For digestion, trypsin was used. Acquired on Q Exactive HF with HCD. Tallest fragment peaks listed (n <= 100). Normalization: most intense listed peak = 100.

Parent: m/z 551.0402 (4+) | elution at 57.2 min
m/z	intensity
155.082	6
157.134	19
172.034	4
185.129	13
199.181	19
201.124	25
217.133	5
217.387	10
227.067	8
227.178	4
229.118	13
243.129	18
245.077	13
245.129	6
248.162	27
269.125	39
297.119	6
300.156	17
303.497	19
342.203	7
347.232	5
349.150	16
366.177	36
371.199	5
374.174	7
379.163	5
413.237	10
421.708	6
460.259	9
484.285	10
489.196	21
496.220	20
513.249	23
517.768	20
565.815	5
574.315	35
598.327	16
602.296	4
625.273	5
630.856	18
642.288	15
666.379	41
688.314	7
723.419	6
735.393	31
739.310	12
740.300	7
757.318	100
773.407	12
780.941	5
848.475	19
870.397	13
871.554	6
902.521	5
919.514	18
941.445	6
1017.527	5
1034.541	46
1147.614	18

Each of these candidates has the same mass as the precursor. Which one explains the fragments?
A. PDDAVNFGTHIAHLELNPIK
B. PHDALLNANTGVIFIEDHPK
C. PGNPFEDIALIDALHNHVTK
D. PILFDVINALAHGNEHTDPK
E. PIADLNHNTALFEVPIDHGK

PGNPFEDIALIDALHNHVTK, choice C. The b and y ions that match come to 1 for A, 0 for B, 22 for C, 0 for D and 0 for E.

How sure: firm, 99%
Peaks accounted for: 248.162: y2+; 347.232: y3+; 484.285: y4+; 598.327: y5+; 735.393: y6+; 848.475: y7+; 919.514: y8+; 460.259: y8++; 1034.541: y9+; 517.768: y9++; 1147.614: y10+; 574.315: y10++; 630.856: y11++; 666.379: y12++; 155.082: b2+; 269.125: b3+; 366.177: b4+; 513.249: b5+; 642.288: b6+; 757.318: b7+; 870.397: b8+; 941.445: b9+; 1017.527: y9-NH3+; 349.150: b4-NH3+; 496.220: b5-NH3+; 625.273: b6-NH3+; 739.310: b7-H2O+; 740.300: b7-NH3+; 157.134: IA-CO internal; 185.129: IA internal; 199.181: LI-CO internal; 201.124: VT internal; 217.133: PF-CO internal; 227.067: ED-H2O internal; 227.178: LI internal; 229.118: DI internal; 245.077: ED internal; 245.129: PF internal; 300.156: DIA internal; 342.203: LID internal; 374.174: PFE internal; 413.237: DIAL internal; 489.196: PFED internal